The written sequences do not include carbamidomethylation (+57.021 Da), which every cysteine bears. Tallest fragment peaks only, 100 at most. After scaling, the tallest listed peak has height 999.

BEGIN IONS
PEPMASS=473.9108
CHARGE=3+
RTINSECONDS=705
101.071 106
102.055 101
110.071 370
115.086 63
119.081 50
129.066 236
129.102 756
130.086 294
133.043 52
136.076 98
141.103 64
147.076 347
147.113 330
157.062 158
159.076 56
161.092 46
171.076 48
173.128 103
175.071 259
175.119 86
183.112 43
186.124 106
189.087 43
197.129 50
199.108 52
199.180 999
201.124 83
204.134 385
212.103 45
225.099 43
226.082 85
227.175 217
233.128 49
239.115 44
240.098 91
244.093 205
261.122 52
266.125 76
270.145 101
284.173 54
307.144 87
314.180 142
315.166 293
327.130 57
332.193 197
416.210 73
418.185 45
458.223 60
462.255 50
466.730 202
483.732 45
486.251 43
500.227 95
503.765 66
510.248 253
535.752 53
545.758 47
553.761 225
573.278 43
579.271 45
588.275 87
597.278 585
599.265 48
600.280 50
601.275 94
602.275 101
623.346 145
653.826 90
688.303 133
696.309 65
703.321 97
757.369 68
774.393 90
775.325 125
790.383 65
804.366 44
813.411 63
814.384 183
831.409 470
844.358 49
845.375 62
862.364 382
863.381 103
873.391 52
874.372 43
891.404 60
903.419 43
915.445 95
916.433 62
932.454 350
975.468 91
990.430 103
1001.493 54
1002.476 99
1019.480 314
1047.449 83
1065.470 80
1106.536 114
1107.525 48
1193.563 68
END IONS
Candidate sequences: {"ILSSSTGGRNDQGK": "secure"}
Mods: none | Precursor mass error: -0.6 ppm | Residues the ladder does not order: G8-D11
What each peak is: 101.071 Imm-Q, 129.102 y1-18, 130.086 y1-17, 147.076 int. SS-28, 147.113 y1, 157.062 int. SS-18, 159.076 int. TG, 161.092 int. ST-28, 171.076 int. ST-18, 173.128 int. LS-28, 175.071 int. SS, 183.112 int. LS-18, 186.124 y2-18, 189.087 int. ST, 199.180 a2, 201.124 int. LS, 204.134 y2, 227.175 b2, 244.093 int. DQ, 314.180 y3-18, 315.166 y3-17, 332.193 y3, 416.210 y8^2, 458.223 y9-17^2, 466.730 y9^2, 510.248 y10^2, 553.761 y11^2, 588.275 y12-18^2, 597.278 y12^2, 600.280 b12-17^2, 653.826 y13^2, 757.369 y7-17, 774.393 y7, 813.411 y8-18, 814.384 y8-17, 831.409 y8, 932.454 y9, 1001.493 y10-18, 1002.476 y10-17, 1019.480 y10, 1106.536 y11, 1193.563 y12

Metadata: Recorded for this sample: run type: standard. Fragmentation = HCD. Origin: chemical peptide synthesis.